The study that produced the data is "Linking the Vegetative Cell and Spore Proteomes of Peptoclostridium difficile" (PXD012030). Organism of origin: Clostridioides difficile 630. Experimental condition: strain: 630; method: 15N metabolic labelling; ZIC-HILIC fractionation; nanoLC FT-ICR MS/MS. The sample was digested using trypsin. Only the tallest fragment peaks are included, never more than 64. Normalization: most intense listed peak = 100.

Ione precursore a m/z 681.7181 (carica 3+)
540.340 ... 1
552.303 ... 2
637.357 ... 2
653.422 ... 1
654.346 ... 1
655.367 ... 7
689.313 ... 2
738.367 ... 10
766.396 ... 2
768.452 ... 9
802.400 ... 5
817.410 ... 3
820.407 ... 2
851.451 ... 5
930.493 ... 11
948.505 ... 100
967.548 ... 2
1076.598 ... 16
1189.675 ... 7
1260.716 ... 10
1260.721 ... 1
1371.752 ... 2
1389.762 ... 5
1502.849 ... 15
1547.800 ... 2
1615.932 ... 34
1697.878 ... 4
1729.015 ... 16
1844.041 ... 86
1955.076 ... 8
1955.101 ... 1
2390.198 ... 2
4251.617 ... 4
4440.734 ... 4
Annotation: 552.30 y_4, 738.37 y_6 +GE, 851.45 y_7 +L, 948.51 y_8 +P, 1076.60 y_9 +K, 1189.68 y_10 +L, 1260.72 y_11 +A, 1389.76 y_12 +E, 1502.85 y_13 +L, 1615.93 y_14 +I, 1729.02 y_15 +I, 1844.04 y_16 +D, 967.55 b_9, 930.49 y_8-H2O, 1371.75 y_12-H2O, 1955.08 y_17-NH3, 637.36 b_6-NH3, 766.40 b_7-NH3, 689.31 int PLGEEY
Peptide matches: {"AQDIILEALKPLGEEYLK": "very high, 99%"}
Chemical formula: C94H155N21O29
Calculated mass: 2042.1300 Da
Precursor error: +1.2 ppm
Share of listed intensity explained: 85%
Cleavages seen: 12 of 17
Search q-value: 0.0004
Measured neutral mass: 2042.132 Da
Order taken from the database: A1-Q2, G13-E14, E15-K18